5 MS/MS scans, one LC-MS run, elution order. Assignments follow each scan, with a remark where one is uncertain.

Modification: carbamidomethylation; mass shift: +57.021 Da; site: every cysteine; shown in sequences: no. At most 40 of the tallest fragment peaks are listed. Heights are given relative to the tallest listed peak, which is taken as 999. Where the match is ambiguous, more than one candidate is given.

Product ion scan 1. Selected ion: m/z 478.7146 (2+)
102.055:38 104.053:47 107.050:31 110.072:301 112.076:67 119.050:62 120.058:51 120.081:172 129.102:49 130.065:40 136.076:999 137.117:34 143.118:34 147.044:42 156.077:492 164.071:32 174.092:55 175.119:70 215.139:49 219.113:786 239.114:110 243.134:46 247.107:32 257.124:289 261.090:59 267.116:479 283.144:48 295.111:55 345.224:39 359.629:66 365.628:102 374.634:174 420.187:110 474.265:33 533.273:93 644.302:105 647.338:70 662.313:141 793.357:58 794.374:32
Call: YMELYTH, probability 99%
Theoretical neutral mass: 955.4110 Da
Peak assignments:
102.055 38 imm(E)
104.053 47 imm(M)
107.050 31 ?
110.072 301 imm(H)
112.076 67 ?
119.050 62 ?
120.058 51 ?
120.081 172 ?
129.102 49 ?
130.065 40 ?
136.076 999 imm(Y)
137.117 34 ?
143.118 34 ?
147.044 42 ?
156.077 492 y1
164.071 32 ?
174.092 55 ?
175.119 70 ?
215.139 49 internal-EL-CO
219.113 786 ?
239.114 110 y2-H2O
243.134 46 internal-EL
247.107 32 ?
257.124 289 y2
261.090 59 internal-ME
267.116 479 a2
283.144 48 ?
295.111 55 b2
345.224 39 ?
359.629 66 ?
365.628 102 ?
374.634 174 ?
420.187 110 y3
474.265 33 ?
533.273 93 y4
644.302 105 y5-H2O
647.338 70 ?
662.313 141 y5
793.357 58 y6
794.374 32 ?

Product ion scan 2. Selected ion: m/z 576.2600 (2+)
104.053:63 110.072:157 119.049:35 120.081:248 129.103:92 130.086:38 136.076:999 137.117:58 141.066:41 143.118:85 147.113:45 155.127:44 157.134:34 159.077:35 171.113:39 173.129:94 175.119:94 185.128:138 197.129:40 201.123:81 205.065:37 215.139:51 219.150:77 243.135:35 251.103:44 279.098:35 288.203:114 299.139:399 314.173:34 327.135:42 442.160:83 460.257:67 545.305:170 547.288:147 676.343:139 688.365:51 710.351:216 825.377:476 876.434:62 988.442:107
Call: YYN[+0.9840]YVCLR, probability 90%
Theoretical neutral mass: 1150.5117 Da
Peak assignments:
104.053 63 ?
110.072 157 ?
119.049 35 ?
120.081 248 ?
129.103 92 ?
130.086 38 ?
136.076 999 imm(Y)
137.117 58 ?
141.066 41 ?
143.118 85 ?
147.113 45 ?
155.127 44 ?
157.134 34 ?
159.077 35 ?
171.113 39 ?
173.129 94 ?
175.119 94 y1
185.128 138 ?
197.129 40 ?
201.123 81 ?
205.065 37 ?
215.139 51 ?
219.150 77 ?
243.135 35 ?
251.103 44 internal-YN[+0.9840]-CO
279.098 35 internal-YN[+0.9840]
288.203 114 y2
299.139 399 a2
314.173 34 ?
327.135 42 b2
442.160 83 b3
460.257 67 ?
545.305 170 ?
547.288 147 ?
676.343 139 ?
688.365 51 ?
710.351 216 ?
825.377 476 ?
876.434 62 ?
988.442 107 ?

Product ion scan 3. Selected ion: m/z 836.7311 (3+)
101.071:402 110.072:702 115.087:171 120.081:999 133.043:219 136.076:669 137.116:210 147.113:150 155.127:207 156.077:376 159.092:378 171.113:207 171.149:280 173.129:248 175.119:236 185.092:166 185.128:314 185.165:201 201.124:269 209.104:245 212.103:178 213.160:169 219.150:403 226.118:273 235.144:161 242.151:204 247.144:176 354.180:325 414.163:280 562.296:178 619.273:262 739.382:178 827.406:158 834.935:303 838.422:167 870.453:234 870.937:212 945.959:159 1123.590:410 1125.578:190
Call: VFQEDPNSDPQQPTFSLTAHLH, probability 60%
Peak assignments:
101.071 402 imm(Q)
110.072 702 imm(H)
115.087 171 ?
120.081 999 imm(F)
133.043 219 ?
136.076 669 ?
137.116 210 ?
147.113 150 ?
155.127 207 ?
156.077 376 y1
159.092 378 ?
171.113 207 ?
171.149 280 ?
173.129 248 ?
175.119 236 ?
185.092 166 ?
185.128 314 ?
185.165 201 ?
201.124 269 ?
209.104 245 ?
212.103 178 ?
213.160 169 ?
219.150 403 a2
226.118 273 ?
235.144 161 ?
242.151 204 ?
247.144 176 b2
354.180 325 internal-PQQ
414.163 280 internal-DPNS
562.296 178 y10^2
619.273 262 b5
739.382 178 ?
827.406 158 ?
834.935 303 ?
838.422 167 ?
870.453 234 ?
870.937 212 ?
945.959 159 ?
1123.590 410 y10
1125.578 190 ?

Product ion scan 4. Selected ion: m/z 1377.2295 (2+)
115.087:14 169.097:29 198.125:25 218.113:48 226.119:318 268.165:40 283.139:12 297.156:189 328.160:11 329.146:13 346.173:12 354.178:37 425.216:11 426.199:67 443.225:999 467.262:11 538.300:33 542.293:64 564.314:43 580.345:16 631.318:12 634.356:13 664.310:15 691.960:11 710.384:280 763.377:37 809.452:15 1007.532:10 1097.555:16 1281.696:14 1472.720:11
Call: ALPANAILNQFQPAAGGYFVPAVPQAQ, probability 90%
Theoretical neutral mass: 2752.4337 Da
Peak assignments:
115.087 14 ?
169.097 29 internal-PA
198.125 25 internal-QP-CO
218.113 48 y2
226.119 318 internal-QP
268.165 40 internal-VPA
283.139 12 internal-PAN
297.156 189 internal-QPA
328.160 11 y3-H2O
329.146 13 y3-NH3
346.173 12 y3
354.178 37 internal-PANA
425.216 11 y4-H2O
426.199 67 y4-NH3
443.225 999 y4
467.262 11 b5
538.300 33 b6
542.293 64 y5
564.314 43 internal-PAVPQA
580.345 16 internal-PANAIL
631.318 12 ?
634.356 13 b7-NH3
664.310 15 ?
691.960 11 ?
710.384 280 y7
763.377 37 ?
809.452 15 y8
1007.532 10 ?
1097.555 16 ?
1281.696 14 b12
1472.720 11 ?

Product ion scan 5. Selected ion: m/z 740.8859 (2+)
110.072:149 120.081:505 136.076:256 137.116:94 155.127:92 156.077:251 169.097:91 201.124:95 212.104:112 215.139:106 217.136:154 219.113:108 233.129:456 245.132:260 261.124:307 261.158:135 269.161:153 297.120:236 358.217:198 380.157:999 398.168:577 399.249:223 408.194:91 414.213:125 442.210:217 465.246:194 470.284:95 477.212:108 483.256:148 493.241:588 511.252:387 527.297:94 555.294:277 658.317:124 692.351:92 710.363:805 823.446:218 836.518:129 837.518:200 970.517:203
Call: [-17.0265]-QGQTLFIPTGWIH, probability 99%
Theoretical neutral mass: 1479.7510 Da
Peak assignments:
110.072 149 imm(H)
120.081 505 imm(F)
136.076 256 ?
137.116 94 ?
155.127 92 ?
156.077 251 y1
169.097 91 ?
201.124 95 ?
212.104 112 ?
215.139 106 internal-TL
217.136 154 ?
219.113 108 ?
233.129 456 ?
245.132 260 ?
261.124 307 ?
261.158 135 ?
269.161 153 y2
297.120 236 b3
358.217 198 ?
380.157 999 b4-H2O
398.168 577 b4
399.249 223 ?
408.194 91 ?
414.213 125 ?
442.210 217 internal-PTGW
465.246 194 ?
470.284 95 ?
477.212 108 ?
483.256 148 a5
493.241 588 b5-H2O
511.252 387 b5
527.297 94 ?
555.294 277 internal-PTGWI
658.317 124 b6
692.351 92 y6-H2O
710.363 805 y6
823.446 218 y7
836.518 129 ?
837.518 200 ?
970.517 203 y8

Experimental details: The biological material was derived from Homo sapiens. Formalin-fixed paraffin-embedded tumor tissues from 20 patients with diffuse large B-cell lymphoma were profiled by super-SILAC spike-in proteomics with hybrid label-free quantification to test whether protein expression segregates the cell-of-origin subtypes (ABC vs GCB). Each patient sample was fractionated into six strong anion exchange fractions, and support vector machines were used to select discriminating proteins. Sample conditions: material: formalin-fixed paraffin-embedded tumor tissue; clinical group: diffuse large B-cell lymphoma; mixed: patient tumor and super-SILAC cell line standard; extract: tryptic peptides, strong anion exchange fractionation. Tandem mass spectra were obtained by HCD.